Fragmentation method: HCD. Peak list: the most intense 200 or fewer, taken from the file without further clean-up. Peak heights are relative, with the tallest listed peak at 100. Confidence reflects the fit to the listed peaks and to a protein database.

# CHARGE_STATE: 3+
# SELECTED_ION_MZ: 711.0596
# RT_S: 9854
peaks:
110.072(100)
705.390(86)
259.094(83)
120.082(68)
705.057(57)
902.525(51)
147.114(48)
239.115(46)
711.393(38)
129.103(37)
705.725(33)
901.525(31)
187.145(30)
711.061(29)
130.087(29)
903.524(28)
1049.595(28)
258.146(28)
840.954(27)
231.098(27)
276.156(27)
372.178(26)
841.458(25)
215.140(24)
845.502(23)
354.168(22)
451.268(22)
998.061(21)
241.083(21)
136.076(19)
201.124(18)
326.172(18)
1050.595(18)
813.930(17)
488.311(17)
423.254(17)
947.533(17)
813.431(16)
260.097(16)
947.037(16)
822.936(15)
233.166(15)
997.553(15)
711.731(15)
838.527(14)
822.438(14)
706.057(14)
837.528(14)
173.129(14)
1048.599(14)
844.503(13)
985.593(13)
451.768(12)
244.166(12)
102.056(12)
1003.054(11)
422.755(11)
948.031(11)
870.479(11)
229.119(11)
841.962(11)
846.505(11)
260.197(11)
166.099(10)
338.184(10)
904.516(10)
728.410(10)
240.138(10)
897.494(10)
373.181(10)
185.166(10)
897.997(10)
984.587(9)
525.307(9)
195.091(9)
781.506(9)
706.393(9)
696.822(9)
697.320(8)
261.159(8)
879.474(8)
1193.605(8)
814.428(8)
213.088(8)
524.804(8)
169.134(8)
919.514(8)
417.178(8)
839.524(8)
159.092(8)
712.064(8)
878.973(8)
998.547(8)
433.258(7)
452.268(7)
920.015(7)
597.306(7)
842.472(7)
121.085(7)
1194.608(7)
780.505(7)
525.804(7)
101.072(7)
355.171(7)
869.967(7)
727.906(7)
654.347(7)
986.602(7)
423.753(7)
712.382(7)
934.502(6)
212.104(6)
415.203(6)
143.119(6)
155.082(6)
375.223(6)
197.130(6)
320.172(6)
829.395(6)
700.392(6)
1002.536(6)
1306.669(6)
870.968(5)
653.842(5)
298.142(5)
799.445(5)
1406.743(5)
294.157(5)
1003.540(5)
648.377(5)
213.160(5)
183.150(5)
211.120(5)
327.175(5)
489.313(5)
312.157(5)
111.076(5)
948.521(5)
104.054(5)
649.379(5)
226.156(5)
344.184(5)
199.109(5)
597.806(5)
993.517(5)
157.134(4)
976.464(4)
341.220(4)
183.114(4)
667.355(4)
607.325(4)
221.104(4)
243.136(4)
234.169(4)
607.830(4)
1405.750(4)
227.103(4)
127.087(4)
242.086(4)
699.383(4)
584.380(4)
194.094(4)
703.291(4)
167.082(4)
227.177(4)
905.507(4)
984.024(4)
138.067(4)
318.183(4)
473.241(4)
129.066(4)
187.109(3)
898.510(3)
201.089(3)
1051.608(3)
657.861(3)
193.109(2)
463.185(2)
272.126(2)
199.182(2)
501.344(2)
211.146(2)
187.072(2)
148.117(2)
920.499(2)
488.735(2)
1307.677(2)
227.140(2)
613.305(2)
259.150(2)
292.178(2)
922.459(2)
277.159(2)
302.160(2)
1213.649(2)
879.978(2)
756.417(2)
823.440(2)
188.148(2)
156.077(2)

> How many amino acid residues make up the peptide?
The peptide has 18 residues.

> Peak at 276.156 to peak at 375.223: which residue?
Taking the difference yields 99.067, in agreement with valine (V), residue mass 99.068.

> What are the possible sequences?
HTVLPEALERWPVDLVEK
Confidence: almost certain
Also possible: none in contention

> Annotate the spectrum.
- immonium E, 102.056
- immonium H, 110.072
- immonium H isotope, 111.076
- y1-H2O, 129.103
- y1-NH3, 130.087
- y1, 147.114
- y1 isotope, 148.117
- immonium W, 159.092
- a2, 211.120
- b2-H2O, 221.104
- b2, 239.115
- y2-H2O, 258.146
- y2-H2O isotope, 259.150
- y2, 276.156
- y2 isotope, 277.159
- int(PEA), 298.142
- int(PVD), 312.157
- b3-H2O, 320.172
- b3, 338.184
- y3, 375.223
- b4-H2O, 433.258
- b4, 451.268
- b4 isotope, 452.268
- y4, 488.311
- y4 isotope, 489.313
- b11-H2O++, 657.861
- precursor-H2O+++, 705.057
- precursor-NH3+++, 705.390
- precursor-NH3+++ isotope, 705.725
- precursor-NH3+++ 2nd isotope, 706.057
- precursor-NH3+++ 3rd isotope, 706.393
- precursor+++, 711.061
- precursor+++ isotope, 711.393
- precursor+++ 2nd isotope, 711.731
- precursor+++ 3rd isotope, 712.064
- y12++, 727.906
- y12++ isotope, 728.410
- b14-H2O++, 813.431
- b14-H2O++ isotope, 813.930
- b14-H2O++ 2nd isotope, 814.428
- b14++, 822.438
- b14++ isotope, 822.936
- b14++ 2nd isotope, 823.440
- y14++, 840.954
- y14++ isotope, 841.458
- y14++ 2nd isotope, 841.962
- b15-H2O++, 869.967
- b15++, 878.973
- b15++ isotope, 879.474
- b15++ 2nd isotope, 879.978
- y15++, 897.494
- y15++ isotope, 897.997
- b16-H2O++, 919.514
- b16-H2O++ isotope, 920.015
- y16++, 947.037
- y16++ isotope, 947.533
- y16++ 2nd isotope, 948.031
- b17-H2O++, 984.024
- y17++, 997.553
- y17++ isotope, 998.061

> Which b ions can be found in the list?
b2, b3, b4, b14 and b15.

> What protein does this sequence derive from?
Glycogen phosphorylase, liver form (PYGL, P06737), residues 378 to 395.

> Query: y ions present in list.
y1, y2, y3, y4, y12, y14, y15, y16 and y17.

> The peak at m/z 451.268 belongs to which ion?
m/z 451.268 is b4: the first 4 residues (HTVL), charge 1+.